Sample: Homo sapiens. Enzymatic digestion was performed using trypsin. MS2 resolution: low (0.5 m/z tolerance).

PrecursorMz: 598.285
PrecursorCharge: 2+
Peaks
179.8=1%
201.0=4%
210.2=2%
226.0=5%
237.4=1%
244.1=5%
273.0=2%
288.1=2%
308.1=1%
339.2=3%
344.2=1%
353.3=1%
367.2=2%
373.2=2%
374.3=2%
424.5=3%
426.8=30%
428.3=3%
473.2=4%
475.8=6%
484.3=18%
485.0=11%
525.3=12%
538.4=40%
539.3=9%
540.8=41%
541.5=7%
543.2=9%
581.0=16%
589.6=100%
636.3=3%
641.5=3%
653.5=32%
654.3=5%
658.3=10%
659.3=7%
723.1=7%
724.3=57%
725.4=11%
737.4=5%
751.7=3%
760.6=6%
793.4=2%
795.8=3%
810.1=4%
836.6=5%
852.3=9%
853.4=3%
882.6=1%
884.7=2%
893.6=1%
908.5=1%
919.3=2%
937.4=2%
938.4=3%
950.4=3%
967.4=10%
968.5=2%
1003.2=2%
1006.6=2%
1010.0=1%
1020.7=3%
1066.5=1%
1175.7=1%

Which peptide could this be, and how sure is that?
  DLDKADSM[Dioxidation]IR 90%

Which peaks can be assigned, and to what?
288.1: y2
538.4: y4
653.5: y5
724.3: y6
852.3: y7
426.8: y7 2+
967.4: y8
484.3: y8 2+
540.8: y9 2+
543.2: b5
658.3: b6
636.3: y5-NH3
950.4: y8-NH3
525.3: b5-H2O
641.5: b6-NH3
201.0: a2
589.6: precursor-H2O 2+
539.3: y4 isotope
654.3: y5 isotope
725.4: y6 isotope
853.4: y7 isotope
968.5: y8 isotope

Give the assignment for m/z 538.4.
The m/z 538.4 peak is y4, meaning the last 4 residues (SMIR), charge 1+.

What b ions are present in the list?
b5 and b6.

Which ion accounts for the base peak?
m/z 589.6 corresponds to precursor-H2O 2+, i.e. the whole peptide after loss of water.

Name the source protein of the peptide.
Plectin (PLEC, Q15149), residues 578 to 587.